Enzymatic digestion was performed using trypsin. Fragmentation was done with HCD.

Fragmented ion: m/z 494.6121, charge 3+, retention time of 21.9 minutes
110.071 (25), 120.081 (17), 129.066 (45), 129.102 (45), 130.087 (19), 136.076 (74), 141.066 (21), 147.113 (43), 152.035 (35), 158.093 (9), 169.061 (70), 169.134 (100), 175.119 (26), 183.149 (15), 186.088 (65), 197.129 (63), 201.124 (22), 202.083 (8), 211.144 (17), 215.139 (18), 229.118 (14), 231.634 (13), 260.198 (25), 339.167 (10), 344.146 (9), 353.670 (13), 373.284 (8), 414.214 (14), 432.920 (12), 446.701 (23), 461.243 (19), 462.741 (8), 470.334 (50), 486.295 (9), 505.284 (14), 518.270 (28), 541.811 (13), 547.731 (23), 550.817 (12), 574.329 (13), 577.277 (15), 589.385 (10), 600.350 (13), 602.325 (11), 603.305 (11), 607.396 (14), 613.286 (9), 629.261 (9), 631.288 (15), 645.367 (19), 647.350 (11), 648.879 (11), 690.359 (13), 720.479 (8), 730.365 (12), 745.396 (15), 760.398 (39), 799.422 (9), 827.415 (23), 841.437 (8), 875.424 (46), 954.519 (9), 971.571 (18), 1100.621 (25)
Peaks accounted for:
147.113: y1
260.198: y2
373.284: y3
470.334: y4
607.396: y5
720.479: y6
486.295: y9^2
1100.621: y10
550.817: y10^2
600.350: y11^2
648.879: y12^2
432.920: y12^3
186.088: b2
129.102: y1-H2O
130.087: y1-NH3
541.811: y10-H2O^2
169.061: b2-NH3
603.305: b12-NH3^2
158.093: a2
577.277: int(PVEGGH)
110.071: Imm-H
Top candidate: GQPVEGGHLHPLLK
Match probability: 65%
Other candidates: GQPVEGGHLHPILK 35%
Leucine and isoleucine cannot be told apart here.
Precursor neutral mass: 1480.814 Da